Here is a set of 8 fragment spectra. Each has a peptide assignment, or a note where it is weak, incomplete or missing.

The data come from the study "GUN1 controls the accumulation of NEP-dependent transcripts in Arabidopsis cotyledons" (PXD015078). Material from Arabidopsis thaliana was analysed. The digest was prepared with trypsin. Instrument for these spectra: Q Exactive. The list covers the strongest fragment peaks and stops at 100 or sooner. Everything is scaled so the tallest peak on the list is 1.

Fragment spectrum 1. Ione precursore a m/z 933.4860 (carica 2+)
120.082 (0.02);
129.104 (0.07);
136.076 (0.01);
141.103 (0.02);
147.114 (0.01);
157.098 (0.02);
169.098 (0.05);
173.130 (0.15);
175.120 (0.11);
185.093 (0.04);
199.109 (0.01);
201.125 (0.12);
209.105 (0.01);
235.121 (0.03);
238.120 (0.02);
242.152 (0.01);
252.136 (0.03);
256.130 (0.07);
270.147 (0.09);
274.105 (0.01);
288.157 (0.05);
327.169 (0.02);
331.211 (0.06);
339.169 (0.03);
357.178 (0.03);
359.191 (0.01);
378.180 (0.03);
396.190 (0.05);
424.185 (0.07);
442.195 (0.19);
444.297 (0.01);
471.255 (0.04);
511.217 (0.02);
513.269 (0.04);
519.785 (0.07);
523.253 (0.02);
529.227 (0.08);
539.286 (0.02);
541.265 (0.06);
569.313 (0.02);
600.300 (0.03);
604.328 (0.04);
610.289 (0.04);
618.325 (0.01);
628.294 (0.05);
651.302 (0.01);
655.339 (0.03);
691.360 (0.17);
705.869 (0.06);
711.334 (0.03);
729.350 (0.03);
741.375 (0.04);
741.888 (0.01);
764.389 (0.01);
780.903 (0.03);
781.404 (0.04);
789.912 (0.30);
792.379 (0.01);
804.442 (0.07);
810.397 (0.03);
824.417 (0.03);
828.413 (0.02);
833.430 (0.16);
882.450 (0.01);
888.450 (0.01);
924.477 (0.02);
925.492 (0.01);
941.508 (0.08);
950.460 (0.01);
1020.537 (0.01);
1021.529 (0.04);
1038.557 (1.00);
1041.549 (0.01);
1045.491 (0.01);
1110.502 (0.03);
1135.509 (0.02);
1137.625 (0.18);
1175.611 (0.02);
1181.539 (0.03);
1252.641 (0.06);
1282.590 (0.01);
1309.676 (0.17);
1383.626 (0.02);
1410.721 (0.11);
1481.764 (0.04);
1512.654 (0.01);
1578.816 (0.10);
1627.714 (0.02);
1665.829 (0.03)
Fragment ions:
y1	175.120
y3	331.211
y4	444.297
y5	604.328
y6	691.360
y7	804.442
y8	941.508
y9	1038.557
y9²⁺	519.785
y10	1137.625
y10²⁺	569.313
y11	1252.641
y12	1309.676
y12²⁺	655.339
y13	1410.721
y13²⁺	705.869
y14	1481.764
y14²⁺	741.375
y15	1578.816
y15²⁺	789.912
y16	1665.829
y16²⁺	833.430
b2	201.125
b3	288.157
b8	729.350
b9	828.413
b12	1175.611
y9-H2O	1020.537
y9-NH3	1021.529
y11-NH3²⁺	618.325
y15-H2O²⁺	780.903
y15-NH3²⁺	781.404
y16-H2O²⁺	824.417
b3-H2O	270.147
b6-H2O	539.286
b8-H2O	711.334
b9-H2O	810.397
a2	173.130
precursor-H2O²⁺	924.477
internal-GV-CO	129.104
internal-PA-CO	141.103
internal-GV	157.098
internal-PA	169.098
internal-SP	185.093
internal-PH	235.121
internal-SPA-H2O	238.120
internal-SPA	256.130
internal-TGD	274.105
internal-PATG	327.169
internal-SPAT	357.178
internal-PATGD	442.195
internal-PATGDV	541.265
Suggested sequence: SISPATGDVPHLSC[Carbamidomethyl]LGVR (very strong)
Molecular formula: C79H132N24O26S | Calculated monoisotopic mass: 1864.9465 Da | Precursor mass error: +5.8 ppm | Precursor neutral mass: 1864.957 Da

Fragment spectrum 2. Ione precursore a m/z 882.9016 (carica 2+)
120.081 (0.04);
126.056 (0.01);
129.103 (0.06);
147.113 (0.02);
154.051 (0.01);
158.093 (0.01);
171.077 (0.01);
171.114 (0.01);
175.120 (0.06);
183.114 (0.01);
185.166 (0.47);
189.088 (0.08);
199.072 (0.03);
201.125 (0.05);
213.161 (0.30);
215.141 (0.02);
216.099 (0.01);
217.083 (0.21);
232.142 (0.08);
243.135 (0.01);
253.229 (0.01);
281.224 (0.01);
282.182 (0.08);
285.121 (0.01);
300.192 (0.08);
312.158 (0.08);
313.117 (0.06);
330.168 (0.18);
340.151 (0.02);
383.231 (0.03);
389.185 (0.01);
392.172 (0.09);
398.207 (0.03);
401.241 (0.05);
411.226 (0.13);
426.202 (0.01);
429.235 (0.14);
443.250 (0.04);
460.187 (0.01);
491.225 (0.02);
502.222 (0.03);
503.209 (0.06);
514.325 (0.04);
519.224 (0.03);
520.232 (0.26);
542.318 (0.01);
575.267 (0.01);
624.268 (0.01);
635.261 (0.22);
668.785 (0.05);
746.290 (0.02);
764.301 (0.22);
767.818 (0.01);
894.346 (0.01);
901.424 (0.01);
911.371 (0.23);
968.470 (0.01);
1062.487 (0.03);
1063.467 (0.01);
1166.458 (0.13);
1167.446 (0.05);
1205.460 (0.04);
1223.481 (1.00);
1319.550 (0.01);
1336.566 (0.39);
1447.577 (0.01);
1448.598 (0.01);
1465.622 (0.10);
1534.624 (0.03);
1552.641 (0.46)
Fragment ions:
y1	175.120
y2	232.142
y3	392.172
y4	520.232
y5	635.261
y6	764.301
y7	911.371
y10	1166.458
y11	1223.481
y12	1336.566
y12²⁺	668.785
y13	1465.622
y14	1552.641
b2	213.161
b3	300.192
b4	429.235
b5	542.318
y1-NH3	158.093
y4-H2O	502.222
y4-NH3	503.209
y6-H2O	746.290
y7-NH3	894.346
y11-H2O	1205.460
y12-NH3	1319.550
y14-H2O	1534.624
y14-H2O²⁺	767.818
b3-H2O	282.182
b4-H2O	411.226
a2	185.166
a4	401.241
a5	514.325
internal-LG	171.114
internal-IS-H2O	183.114
internal-SE-CO	189.088
internal-SE-H2O	199.072
internal-IS	201.125
internal-EL-CO	215.141
internal-SE	217.083
internal-EL	243.135
internal-ISE-H2O	312.158
internal-GD[Dehydrated]SA	313.117
internal-ISE	330.168
internal-ISEL	443.250
immonium F	120.081
Suggested sequence: VISELGD[Dehydrated]SAFEDQC[Carbamidomethyl]GR (weak); or VISELGDS[Dehydrated]AFEDQC[Carbamidomethyl]GR (very weak)
Precursor neutral mass: 1763.789 Da

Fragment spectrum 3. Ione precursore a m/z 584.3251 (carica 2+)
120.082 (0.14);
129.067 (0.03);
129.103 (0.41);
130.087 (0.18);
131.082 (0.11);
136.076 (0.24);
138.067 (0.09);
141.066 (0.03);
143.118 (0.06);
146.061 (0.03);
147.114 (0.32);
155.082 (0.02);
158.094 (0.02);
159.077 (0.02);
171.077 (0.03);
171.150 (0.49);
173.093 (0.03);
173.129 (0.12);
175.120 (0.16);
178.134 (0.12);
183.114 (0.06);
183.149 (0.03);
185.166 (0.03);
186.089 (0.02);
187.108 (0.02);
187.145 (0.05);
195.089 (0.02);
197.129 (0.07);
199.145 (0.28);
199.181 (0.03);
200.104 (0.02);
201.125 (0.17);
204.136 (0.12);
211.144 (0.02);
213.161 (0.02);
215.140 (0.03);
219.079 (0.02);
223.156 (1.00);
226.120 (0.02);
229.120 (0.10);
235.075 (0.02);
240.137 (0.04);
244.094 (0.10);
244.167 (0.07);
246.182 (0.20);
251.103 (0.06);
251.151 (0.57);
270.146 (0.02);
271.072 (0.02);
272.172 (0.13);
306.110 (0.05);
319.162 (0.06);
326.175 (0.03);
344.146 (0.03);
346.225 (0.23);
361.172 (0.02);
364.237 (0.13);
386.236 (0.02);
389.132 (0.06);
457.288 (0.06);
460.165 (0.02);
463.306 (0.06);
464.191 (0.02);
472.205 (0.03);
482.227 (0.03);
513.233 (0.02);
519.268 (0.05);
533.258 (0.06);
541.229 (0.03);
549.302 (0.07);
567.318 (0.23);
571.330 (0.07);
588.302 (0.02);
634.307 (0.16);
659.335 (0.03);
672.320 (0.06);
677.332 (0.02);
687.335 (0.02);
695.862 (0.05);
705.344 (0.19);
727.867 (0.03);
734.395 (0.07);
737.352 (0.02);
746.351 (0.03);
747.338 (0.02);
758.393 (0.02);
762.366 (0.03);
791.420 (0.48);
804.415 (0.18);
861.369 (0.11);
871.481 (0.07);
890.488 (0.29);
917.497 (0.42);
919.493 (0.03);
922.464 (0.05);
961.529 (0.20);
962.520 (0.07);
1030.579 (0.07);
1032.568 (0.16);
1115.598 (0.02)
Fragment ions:
y1	147.114
y2	246.182
y5	533.258
y6	634.307
y7	705.344
y8	804.415
y9	917.497
y10	1030.579
b2	251.151
b3	364.237
b4	463.306
b9	922.464
y1-H2O	129.103
y1-NH3	130.087
y7-H2O	687.335
b3-H2O	346.225
a2	223.156
internal-TGS[Formyl]D	389.132
Suggested sequence: HIIVATGS[Formyl]DVK (strong)
Molecular formula: C51H86N14O17 | Calculated monoisotopic mass: 1166.6295 Da | Precursor mass error: +5.2 ppm | Precursor neutral mass: 1166.636 Da

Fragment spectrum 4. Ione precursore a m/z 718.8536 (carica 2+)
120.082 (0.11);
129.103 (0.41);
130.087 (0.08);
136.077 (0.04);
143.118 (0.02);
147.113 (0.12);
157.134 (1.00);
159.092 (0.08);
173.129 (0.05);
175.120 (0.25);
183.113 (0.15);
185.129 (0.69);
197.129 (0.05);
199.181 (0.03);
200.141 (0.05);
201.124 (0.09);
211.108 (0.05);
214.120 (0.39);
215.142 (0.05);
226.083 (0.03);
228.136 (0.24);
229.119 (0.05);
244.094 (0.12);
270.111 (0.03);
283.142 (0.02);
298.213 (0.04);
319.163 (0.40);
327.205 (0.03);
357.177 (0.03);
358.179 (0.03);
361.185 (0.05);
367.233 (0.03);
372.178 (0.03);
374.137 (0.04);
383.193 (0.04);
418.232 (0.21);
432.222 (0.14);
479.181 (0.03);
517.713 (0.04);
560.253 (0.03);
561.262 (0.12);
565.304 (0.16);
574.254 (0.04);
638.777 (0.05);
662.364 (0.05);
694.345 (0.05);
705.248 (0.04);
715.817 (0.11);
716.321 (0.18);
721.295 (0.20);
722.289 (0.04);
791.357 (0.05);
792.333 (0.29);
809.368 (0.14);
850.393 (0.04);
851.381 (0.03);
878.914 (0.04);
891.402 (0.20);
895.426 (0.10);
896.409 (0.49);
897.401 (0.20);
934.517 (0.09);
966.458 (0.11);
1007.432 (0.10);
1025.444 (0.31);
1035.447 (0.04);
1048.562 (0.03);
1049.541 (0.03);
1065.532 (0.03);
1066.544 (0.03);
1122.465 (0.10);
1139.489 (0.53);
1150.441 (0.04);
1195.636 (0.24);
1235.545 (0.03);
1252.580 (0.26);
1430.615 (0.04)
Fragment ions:
y1	147.113
y3	319.163
y4	418.232
y5	565.304
y6	694.345
y7	809.368
y8	896.409
y9	1025.444
y10	1139.489
y11	1252.580
b2	185.129
b3	298.213
y1-H2O	129.103
y1-NH3	130.087
y7-H2O	791.357
y7-NH3	792.333
y9-H2O	1007.432
y10-NH3	1122.465
y11-NH3	1235.545
a2	157.134
internal-LN-CO	200.141
internal-NE-H2O	226.083
internal-LN	228.136
internal-NE	244.094
internal-LNE	357.177
internal-SS[Formyl]EF	479.181
immonium F	120.082
Suggested sequence: AILNESS[Formyl]EFVGDK (strong)
Molecular formula: C62H97N15O24 | Calculated monoisotopic mass: 1435.6831 Da | Precursor mass error: +6.6 ppm | Protein match: Triosephosphate isomerase, cytosolic (CTIMC, P48491) | Protein positions: 101-113 | Taxon: Arabidopsis thaliana | Precursor neutral mass: 1435.693 Da

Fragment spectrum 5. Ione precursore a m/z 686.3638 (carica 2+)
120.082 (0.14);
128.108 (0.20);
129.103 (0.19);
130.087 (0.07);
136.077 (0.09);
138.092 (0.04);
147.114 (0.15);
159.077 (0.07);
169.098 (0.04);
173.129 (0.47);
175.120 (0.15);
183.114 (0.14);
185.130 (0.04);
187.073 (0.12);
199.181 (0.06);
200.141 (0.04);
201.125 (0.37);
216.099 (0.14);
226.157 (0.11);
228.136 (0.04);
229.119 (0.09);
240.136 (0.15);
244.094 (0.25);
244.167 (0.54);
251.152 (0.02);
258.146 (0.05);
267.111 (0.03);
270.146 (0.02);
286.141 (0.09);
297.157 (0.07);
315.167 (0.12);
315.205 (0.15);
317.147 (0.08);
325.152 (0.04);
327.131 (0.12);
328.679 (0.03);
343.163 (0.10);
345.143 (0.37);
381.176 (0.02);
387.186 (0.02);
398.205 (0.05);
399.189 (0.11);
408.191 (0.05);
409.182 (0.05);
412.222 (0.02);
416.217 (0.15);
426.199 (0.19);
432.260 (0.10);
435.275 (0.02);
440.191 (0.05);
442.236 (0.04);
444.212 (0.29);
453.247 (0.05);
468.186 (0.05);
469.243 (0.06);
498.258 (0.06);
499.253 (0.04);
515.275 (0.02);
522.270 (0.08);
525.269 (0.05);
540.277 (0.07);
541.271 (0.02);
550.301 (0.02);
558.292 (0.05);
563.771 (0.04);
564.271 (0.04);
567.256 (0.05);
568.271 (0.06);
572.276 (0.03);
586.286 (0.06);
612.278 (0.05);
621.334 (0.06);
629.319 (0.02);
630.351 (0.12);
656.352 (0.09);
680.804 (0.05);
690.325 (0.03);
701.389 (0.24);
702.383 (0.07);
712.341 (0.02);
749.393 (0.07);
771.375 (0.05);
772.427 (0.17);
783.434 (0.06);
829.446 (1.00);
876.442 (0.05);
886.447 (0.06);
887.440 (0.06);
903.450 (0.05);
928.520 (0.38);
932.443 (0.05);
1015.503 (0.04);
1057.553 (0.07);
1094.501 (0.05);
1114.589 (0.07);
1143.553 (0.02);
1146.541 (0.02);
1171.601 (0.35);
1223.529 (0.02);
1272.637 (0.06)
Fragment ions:
y1	147.114
y2	244.167
y3	315.205
y6	630.351
y7	701.389
y8	772.427
y9	829.446
y10	928.520
y11	1057.553
y12	1114.589
y13	1171.601
y14	1272.637
b2	201.125
b3	258.146
b4	315.167
b5	444.212
y1-H2O	129.103
y1-NH3	130.087
y2-H2O	226.157
b2-H2O	183.114
b3-H2O	240.136
b4-H2O	297.157
b5-H2O	426.199
b6-H2O	525.269
a2	173.129
a5	416.217
internal-TG	159.077
internal-AP	169.098
internal-LA	185.130
internal-GE	187.073
internal-TGG	216.099
internal-VGA	228.136
internal-EV	229.119
internal-GGE	244.094
internal-GEV	286.141
internal-GGEV	343.163
internal-TGGE	345.143
Suggested sequence: VTGGEVGAASS[Formyl]LAPK (weak); or VTGGEVGAAS[Formyl]SLAPK (weak)
Precursor neutral mass: 1370.713 Da

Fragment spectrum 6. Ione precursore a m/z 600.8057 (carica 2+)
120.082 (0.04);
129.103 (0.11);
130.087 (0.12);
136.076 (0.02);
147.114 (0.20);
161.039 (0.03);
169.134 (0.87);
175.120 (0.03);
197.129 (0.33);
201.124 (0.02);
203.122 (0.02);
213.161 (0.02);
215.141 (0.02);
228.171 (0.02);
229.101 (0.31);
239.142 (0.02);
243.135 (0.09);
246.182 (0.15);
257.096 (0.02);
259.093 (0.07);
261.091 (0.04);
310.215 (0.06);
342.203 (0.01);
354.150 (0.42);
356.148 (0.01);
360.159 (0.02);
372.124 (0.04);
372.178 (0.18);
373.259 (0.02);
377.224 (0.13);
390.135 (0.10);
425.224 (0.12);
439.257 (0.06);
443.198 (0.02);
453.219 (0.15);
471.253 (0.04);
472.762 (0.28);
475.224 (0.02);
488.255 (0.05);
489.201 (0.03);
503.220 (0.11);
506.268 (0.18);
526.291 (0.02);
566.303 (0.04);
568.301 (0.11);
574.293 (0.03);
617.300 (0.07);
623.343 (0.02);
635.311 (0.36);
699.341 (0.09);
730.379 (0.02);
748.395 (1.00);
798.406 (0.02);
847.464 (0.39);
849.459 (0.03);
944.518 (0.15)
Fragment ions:
y1	147.114
y2	246.182
y3	377.224
y4	506.268
y5	635.311
y6	748.395
y7	847.464
y8	944.518
y8²⁺	472.762
b2	257.096
b3	354.150
b4	453.219
b5	566.303
y1-H2O	129.103
y1-NH3	130.087
y2-H2O	228.171
y4-H2O	488.255
y5-H2O	617.300
y6-H2O	730.379
a2	229.101
a4	425.224
internal-PV-CO	169.134
internal-PV	197.129
internal-VL	213.161
internal-LE-CO	215.141
internal-LE	243.135
internal-EE	259.093
internal-EM	261.091
internal-LPV	310.215
internal-VLE	342.203
internal-EMV	360.159
internal-EEM-H2O	372.124
internal-LEE	372.178
internal-EEM	390.135
internal-PVLE	439.257
internal-EEMV	489.201
internal-LEEM	503.220
internal-PVLEE	568.301
internal-PVLEEM	699.341
Suggested sequence: C[Pyro-carbamidomethyl]LPVLEEMVK (moderate)
Precursor neutral mass: 1199.597 Da

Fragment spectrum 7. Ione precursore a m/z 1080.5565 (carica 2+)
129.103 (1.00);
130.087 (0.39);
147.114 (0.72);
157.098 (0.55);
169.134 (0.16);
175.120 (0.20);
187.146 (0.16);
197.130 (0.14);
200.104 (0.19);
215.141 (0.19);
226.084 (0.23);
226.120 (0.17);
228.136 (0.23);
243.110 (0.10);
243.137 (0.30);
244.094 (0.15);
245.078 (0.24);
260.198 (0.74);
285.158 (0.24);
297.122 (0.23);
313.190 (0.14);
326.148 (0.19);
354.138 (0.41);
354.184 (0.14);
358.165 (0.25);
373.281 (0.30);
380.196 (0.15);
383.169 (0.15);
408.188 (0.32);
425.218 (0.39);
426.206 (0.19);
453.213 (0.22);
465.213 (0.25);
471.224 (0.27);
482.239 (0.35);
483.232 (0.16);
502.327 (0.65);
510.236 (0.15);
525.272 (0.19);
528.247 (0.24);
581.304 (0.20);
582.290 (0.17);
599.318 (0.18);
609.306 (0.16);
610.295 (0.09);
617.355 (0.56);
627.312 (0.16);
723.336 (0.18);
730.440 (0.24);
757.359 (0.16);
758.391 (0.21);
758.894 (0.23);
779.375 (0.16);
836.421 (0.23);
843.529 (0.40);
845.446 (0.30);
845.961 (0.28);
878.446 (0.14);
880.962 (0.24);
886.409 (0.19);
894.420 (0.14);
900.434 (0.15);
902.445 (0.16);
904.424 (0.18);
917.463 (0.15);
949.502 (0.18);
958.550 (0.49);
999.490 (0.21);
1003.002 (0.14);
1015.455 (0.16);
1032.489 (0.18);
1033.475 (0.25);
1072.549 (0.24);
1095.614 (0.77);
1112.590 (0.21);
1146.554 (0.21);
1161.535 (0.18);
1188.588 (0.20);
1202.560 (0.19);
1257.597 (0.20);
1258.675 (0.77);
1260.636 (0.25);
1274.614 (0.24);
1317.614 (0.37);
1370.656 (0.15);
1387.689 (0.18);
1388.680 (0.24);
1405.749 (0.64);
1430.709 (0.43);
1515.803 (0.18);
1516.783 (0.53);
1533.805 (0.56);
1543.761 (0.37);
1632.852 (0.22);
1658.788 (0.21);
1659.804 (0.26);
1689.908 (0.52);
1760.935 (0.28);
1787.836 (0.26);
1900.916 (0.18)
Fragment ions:
y1	147.114
y2	260.198
y3	373.281
y4	502.327
y5	617.355
y6	730.440
y7	843.529
y8	958.550
y9	1095.614
y10	1258.675
y11	1405.749
y12	1533.805
y14	1689.908
y14²⁺	845.446
y15	1760.935
y15²⁺	880.962
b2	157.098
b5	471.224
b6	528.247
b7	627.312
b9	902.445
b11	1202.560
b14	1543.761
b15	1658.788
b16	1787.836
b16²⁺	894.420
b17	1900.916
y1-NH3	130.087
y12-H2O	1515.803
y12-NH3	1516.783
y12-H2O²⁺	758.391
y12-NH3²⁺	758.894
b5-H2O	453.213
b6-H2O	510.236
b7-H2O	609.306
b7-NH3	610.295
a2	129.103
a7	599.318
internal-QA	200.104
internal-EL-CO	215.141
internal-S[Formyl]Q-H2O	226.084
internal-VQ	228.136
internal-EL	243.137
internal-S[Formyl]Q	244.094
internal-DE	245.078
internal-GVQ	285.158
internal-IDE	358.165
b15+i	1659.804
Suggested sequence: GVS[Formyl]QAGVQFYHDLIDELIK (moderate)
Precursor neutral mass: 2159.098 Da

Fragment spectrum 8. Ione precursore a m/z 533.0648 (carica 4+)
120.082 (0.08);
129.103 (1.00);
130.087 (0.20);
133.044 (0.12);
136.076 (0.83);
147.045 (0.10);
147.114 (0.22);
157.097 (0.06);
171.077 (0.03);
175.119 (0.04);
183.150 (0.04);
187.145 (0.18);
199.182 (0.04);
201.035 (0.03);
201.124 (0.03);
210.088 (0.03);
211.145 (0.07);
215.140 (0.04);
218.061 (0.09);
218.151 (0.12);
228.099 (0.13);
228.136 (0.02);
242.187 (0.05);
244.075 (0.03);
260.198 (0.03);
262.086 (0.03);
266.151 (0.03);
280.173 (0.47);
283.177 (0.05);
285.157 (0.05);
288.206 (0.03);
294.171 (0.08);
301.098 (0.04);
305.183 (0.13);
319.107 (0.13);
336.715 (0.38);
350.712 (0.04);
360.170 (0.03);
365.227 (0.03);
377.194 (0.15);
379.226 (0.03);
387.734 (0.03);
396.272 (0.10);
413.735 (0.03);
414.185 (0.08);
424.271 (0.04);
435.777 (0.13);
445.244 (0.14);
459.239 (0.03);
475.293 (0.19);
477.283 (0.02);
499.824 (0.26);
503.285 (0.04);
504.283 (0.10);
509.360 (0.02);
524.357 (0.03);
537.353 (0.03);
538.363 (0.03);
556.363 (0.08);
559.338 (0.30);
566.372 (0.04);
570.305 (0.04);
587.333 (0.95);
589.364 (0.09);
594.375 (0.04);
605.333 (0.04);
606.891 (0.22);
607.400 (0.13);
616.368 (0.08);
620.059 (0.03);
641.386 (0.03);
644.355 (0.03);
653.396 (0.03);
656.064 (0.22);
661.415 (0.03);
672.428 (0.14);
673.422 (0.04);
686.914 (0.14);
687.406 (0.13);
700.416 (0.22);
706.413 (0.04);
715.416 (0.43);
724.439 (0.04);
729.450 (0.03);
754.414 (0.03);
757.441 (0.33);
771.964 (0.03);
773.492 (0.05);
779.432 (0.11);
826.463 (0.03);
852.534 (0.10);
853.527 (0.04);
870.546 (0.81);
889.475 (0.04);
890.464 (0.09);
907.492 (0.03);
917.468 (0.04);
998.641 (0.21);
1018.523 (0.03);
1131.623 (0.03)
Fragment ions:
y1	147.114
y2	218.151
y3	305.183
y5	475.293
y7	773.492
y8	870.546
y8²⁺	435.777
y9	998.641
y9²⁺	499.824
y10²⁺	556.363
y11²⁺	606.891
y12²⁺	686.914
y13²⁺	715.416
y13³⁺	477.283
y14²⁺	771.964
y18³⁺	656.064
b3	377.194
b5	587.333
b5²⁺	294.171
b6	700.416
b6²⁺	350.712
b7	757.441
b7²⁺	379.226
b8	917.468
b8²⁺	459.239
b9	1018.523
y1-H2O	129.103
y1-NH3	130.087
y2-NH3	201.124
y8-H2O	852.534
y8-NH3	853.527
y13-H2O²⁺	706.413
b3-NH3	360.170
b5-NH3	570.305
a5	559.338
a6	672.428
a7	729.450
a8	889.475
internal-PL-CO	183.150
internal-TI-CO	187.145
internal-PL	211.145
internal-TI	215.140
internal-GC[Carbamidomethyl]	218.061
internal-IK	242.187
internal-C[Carbamidomethyl]T-H2O	244.075
internal-C[Carbamidomethyl]T	262.086
internal-PK[Carbamidomethyl]	283.177
internal-GC[Carbamidomethyl]T-H2O	301.098
internal-GC[Carbamidomethyl]T	319.107
internal-GRPL	424.271
internal-IKPK[Carbamidomethyl]	524.357
internal-PK[Carbamidomethyl]LGL	566.372
immonium C(cam)	133.044
immonium Y	136.076
Suggested sequence: YGRPLLGC[Carbamidomethyl]TIKPK[Carbamidomethyl]LGLSAK (moderate)
Precursor neutral mass: 2128.230 Da